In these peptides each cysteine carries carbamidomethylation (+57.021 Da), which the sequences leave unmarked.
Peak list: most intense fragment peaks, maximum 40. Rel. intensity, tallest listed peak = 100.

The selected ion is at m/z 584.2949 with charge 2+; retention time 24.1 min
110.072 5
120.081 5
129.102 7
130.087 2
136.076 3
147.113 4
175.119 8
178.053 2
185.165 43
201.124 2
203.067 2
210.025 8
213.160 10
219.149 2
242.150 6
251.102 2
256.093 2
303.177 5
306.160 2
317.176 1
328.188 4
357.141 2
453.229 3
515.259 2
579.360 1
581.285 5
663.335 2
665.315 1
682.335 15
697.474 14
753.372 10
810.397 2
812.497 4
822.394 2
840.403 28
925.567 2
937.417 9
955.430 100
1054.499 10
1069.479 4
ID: LVDSATQFMR
Assignment confidence: near certain, 99%
Modifications: none
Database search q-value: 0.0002
Observed mass: 1166.575 Da
Stretches of unproven order: none
What each peak is: immonium F 120.081, y1 175.119, a2 185.165, DS internal 203.067, b2 213.160, y2 306.160, b3 328.188, y3 453.229, y4 581.285, y5 682.335, y6 753.372, y7-H2O 822.394, y7 840.403, y8-H2O 937.417, y8 955.430, y9 1054.499

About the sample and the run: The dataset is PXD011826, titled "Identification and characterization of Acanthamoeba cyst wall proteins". Material from Acanthamoeba castellanii str. Neff was analysed. The sample: strain: Neff; material: purified mature cyst walls. The proteins had been digested by trypsin.